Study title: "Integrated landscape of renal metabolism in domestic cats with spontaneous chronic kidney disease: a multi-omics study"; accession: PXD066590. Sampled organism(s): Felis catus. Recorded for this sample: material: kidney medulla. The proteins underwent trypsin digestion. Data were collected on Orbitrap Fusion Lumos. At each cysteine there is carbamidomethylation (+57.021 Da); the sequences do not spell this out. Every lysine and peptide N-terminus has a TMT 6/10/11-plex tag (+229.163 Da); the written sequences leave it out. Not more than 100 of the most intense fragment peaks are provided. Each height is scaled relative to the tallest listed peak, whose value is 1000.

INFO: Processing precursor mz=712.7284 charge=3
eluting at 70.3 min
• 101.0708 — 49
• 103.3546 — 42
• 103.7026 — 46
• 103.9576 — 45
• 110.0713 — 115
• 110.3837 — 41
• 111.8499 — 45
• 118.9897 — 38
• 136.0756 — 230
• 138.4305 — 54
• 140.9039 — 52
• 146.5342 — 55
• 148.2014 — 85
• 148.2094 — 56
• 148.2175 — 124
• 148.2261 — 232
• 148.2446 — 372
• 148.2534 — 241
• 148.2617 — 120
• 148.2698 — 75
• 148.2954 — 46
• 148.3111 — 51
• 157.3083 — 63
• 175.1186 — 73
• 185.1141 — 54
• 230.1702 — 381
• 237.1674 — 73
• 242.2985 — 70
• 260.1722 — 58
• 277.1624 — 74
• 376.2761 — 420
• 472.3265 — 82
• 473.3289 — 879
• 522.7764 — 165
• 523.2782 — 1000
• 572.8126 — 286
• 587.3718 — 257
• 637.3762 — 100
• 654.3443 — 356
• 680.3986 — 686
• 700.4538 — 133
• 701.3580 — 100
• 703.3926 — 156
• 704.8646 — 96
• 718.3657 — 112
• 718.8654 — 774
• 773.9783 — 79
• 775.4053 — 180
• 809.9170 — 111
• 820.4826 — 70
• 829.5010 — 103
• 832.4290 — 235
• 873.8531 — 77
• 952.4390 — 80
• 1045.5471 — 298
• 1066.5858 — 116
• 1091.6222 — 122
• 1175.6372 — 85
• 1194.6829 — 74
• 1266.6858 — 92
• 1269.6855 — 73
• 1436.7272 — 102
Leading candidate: DRTQSLDVYELNPK (very strong, 99%)
Modifications: only the fixed ones | Calculated mass: 2135.1628 Da | Explained intensity: 56% | Bonds covered: 7 of 13 | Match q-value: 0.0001 | Protein: Acid ceramidase (ASAH1, A0ABI7WUS1) | Protein positions: 331-344 | Organism: Felis catus | Observed mass: 2135.163 Da | Order not shown by the fragments: D1-D7
Labelled peaks:
Q immonium 101.0708
Y immonium 136.0756
cleaved tag 230.1702
y2++ 237.1674
y1 376.2761
y2 473.3289
b7++ 523.2782
b8++ 572.8126
y3 587.3718
b9++ 654.3443
y4 700.4538
b10++ 718.8654
b11++ 775.4053
y5 829.5010
b12++ 832.4290
b7 1045.5471
y7 1091.6222
b10 1436.7272